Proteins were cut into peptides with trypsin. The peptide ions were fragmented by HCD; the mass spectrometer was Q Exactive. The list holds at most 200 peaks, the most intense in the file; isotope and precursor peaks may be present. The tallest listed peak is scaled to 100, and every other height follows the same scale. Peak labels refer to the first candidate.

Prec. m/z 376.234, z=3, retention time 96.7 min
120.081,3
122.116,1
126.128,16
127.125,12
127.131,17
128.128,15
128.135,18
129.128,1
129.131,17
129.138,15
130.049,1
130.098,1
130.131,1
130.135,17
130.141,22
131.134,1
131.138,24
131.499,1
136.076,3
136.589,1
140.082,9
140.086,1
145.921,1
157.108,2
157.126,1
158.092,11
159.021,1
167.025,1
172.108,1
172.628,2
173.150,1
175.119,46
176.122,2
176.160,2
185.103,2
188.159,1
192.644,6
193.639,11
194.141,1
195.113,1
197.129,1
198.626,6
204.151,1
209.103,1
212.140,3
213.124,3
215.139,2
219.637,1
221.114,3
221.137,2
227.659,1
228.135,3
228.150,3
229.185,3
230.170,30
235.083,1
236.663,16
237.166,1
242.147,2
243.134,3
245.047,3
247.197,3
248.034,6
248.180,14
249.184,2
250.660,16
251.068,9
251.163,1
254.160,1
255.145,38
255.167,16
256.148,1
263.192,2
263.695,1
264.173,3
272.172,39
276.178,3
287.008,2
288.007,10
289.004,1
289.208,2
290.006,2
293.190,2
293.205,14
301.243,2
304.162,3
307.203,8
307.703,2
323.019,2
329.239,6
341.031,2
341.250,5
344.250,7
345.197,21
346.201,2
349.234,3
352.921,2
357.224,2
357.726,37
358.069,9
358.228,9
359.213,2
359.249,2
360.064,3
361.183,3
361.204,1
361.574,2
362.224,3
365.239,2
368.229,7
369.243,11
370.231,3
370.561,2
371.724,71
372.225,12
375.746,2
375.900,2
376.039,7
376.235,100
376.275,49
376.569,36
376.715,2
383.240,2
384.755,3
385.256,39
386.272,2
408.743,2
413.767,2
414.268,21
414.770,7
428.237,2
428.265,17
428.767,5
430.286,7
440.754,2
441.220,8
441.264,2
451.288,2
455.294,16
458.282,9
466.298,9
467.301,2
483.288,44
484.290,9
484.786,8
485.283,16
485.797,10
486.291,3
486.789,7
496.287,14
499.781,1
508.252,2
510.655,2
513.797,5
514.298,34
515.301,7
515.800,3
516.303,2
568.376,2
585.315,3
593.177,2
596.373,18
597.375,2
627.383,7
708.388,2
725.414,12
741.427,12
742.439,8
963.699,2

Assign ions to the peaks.
y1 175.119; y2 272.172; y2(2+) 136.589; y3 385.256; y4 514.298; y5 627.383; y6 741.427; b1 386.272; b1(2+) 193.639; b2(2+) 250.660; b3(2+) 307.203; b4 742.439; b4(2+) 371.724; b5(2+) 428.265; y1-H2O 157.108; y1-NH3 158.092; y2-H2O 254.160; y2-NH3 255.145; y3-NH3 368.229; y4-H2O 496.287; b2-NH3 483.288; b2-NH3(2+) 242.147; b3-NH3 596.373; b4-NH3 725.414; p-H2O(3+) 370.231; p(3+) 376.235; internal LE-CO 215.139; internal NL 228.135; internal LE 243.134; intact tag 230.170; reporter ion 126.128; reporter ion 127.125; reporter ion 127.131; reporter ion 128.128; reporter ion 128.135; reporter ion 129.128; reporter ion 129.131; reporter ion 129.138; reporter ion 130.131; reporter ion 130.135; reporter ion 130.141; reporter ion 131.134; reporter ion 131.138; y1 isotope 176.122; b1(2+) isotope 194.141; b2(2+) isotope 251.163; y2-NH3 isotope 256.148; b3(2+) isotope 307.703; b4(2+) isotope 372.225; p(3+) isotope 376.569; b5(2+) isotope 428.767; b2-NH3 isotope 484.290; y4 isotope 515.301; y4 2nd isotope 516.303; b3-NH3 isotope 597.375

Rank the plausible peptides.
(+229.16)-RNLELPR
Match confidence: confident

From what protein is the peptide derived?
LIM domain and actin-binding protein 1 (LIMA1, Q9UHB6), residues 255 to 261.

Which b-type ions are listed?
b1, b2, b3, b4 and b5.